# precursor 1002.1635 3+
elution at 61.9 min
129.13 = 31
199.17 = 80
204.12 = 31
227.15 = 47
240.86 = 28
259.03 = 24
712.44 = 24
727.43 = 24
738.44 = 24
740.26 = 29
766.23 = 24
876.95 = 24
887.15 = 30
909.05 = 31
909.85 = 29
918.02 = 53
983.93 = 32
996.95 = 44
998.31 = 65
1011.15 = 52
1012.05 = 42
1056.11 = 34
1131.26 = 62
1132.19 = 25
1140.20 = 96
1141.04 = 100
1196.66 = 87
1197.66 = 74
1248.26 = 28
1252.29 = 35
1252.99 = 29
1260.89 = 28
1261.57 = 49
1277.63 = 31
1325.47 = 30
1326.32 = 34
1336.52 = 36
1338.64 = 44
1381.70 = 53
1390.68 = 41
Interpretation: LLEEQIEEGEEQLKAQNEESREFVK (confidence 90%)
Modified residues: none
Molecular formula: C128H206N34O49
Calculated mass: 3003.4673 Da
Error: +0.5 ppm
Backbone bonds with an ion: 9 of 24
Protein: PX domain-containing protein (XELAEV_18044348mg, A0A974BYJ3)
Location: 403-427
Taxon: Xenopus laevis
Order not shown by the fragments: G9-E10, E11-K14, A15-E18, E19-K25
Peak labels: 129.13 y1-18 | 199.17 a2 | 227.15 b2 | 918.02 y15(2+) | 1011.15 y17(2+) | 1056.11 b18(2+) | 1140.20 y19(2+) | 1196.66 y20(2+) | 1260.89 y21(2+) | 1325.47 y22(2+) | 1336.52 y11

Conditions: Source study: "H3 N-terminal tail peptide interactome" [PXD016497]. Origin (species): Xenopus laevis. Conditions of this sample: material: egg extract; extract: biotinylated H3.3 N-terminal tail peptide pull-down, streptavidin beads. The peptides result from digestion with trypsin. For these measurements the instrument was Orbitrap Fusion and fragmentation was done by HCD. Fragments were measured at unit resolution, so match them within 0.5 m/z.